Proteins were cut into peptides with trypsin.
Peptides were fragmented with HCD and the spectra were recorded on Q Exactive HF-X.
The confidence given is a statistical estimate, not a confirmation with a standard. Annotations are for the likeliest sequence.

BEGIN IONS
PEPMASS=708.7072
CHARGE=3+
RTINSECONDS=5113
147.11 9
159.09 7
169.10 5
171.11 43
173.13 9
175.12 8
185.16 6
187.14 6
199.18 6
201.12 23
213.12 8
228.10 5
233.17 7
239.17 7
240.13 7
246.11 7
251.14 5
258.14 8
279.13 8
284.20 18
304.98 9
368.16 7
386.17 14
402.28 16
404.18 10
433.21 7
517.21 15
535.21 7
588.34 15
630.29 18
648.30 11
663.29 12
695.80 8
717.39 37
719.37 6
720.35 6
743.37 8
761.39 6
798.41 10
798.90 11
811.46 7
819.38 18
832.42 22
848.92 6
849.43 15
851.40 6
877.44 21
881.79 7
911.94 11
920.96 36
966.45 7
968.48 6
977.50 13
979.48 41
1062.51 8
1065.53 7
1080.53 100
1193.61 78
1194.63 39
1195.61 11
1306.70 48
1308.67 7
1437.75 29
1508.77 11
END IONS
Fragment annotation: 147.11 y1, 171.11 b2, 173.13 internal LS-28, 201.12 internal LS, 228.10 internal SGT-18, 240.13 internal LSG-18, 246.11 internal SGT, 258.14 internal LSG, 284.20 b3, 402.28 y3, 588.34 y5, 717.39 y6, 719.37 y12^2+, 798.41 y14^2+, 798.90 y14^2+ iso1, 832.42 y7, 848.92 y15^2+, 877.44 y16^2+, 911.94 y17-18^2+, 920.96 y17^2+, 968.48 y18-18^2+, 977.50 y18^2+, 979.48 y8, 1062.51 y9-18, 1080.53 y9, 1193.61 y10, 1306.70 y11, 1437.75 y12, 1508.77 y13
Shortlist:
- GILSGTSAMLLTFDEGEVRK: 0.99
Calculated monoisotopic mass: 2123.0933 Da | Precursor error: +3.1 ppm | Matched intensity: 66% | Bond coverage: 16 of 19 | Neutral mass: 2123.100 Da